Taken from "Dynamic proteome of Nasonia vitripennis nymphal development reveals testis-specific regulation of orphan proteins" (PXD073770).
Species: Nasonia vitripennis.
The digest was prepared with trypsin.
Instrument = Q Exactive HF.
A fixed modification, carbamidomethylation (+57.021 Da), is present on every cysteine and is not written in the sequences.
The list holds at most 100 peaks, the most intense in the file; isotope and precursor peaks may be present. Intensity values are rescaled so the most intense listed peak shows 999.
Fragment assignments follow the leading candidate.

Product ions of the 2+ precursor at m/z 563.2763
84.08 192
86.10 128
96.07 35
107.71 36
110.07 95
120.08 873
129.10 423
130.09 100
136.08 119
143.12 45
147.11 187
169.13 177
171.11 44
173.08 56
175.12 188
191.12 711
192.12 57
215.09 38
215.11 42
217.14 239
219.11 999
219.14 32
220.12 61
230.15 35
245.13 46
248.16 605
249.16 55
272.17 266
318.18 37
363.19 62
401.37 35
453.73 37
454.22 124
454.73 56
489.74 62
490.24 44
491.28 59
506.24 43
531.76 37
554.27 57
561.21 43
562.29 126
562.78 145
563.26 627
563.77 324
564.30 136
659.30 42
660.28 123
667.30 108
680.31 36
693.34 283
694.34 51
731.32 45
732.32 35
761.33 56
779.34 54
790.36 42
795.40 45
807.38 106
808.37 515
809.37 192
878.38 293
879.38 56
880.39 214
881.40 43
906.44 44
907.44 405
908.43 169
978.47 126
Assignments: {"147.11": "y1", "248.16": "y2", "363.19": "y3", "491.28": "y4", "693.34": "y6", "808.37": "y7", "907.44": "y8", "454.22": "y8^2+", "978.47": "y9", "489.74": "y9^2+", "219.11": "b2", "318.18": "b3", "878.38": "b8", "129.10": "y1-H2O", "130.09": "y1-NH3", "230.15": "y2-H2O", "790.36": "y7-H2O", "191.12": "a2", "554.27": "precursor-H2O^2+", "143.12": "internal AV-CO", "171.11": "internal AV", "84.08": "imm(K-NH3)", "120.08": "imm(F)", "192.12": "a2 iso1", "220.12": "b2 iso1", "249.16": "y2 iso1", "454.73": "y8^2+ iso1", "490.24": "y9^2+ iso1", "694.34": "y6 iso1", "809.37": "y7 iso1", "879.38": "b8 iso1"}
Top candidate: FAVN[+0.9840]SDKDTK [firm]
Formula: C48H76N12O19 | Mass error: +2.7 ppm | Explained intensity: 62% | Backbone bonds with an ion: 8 of 9 | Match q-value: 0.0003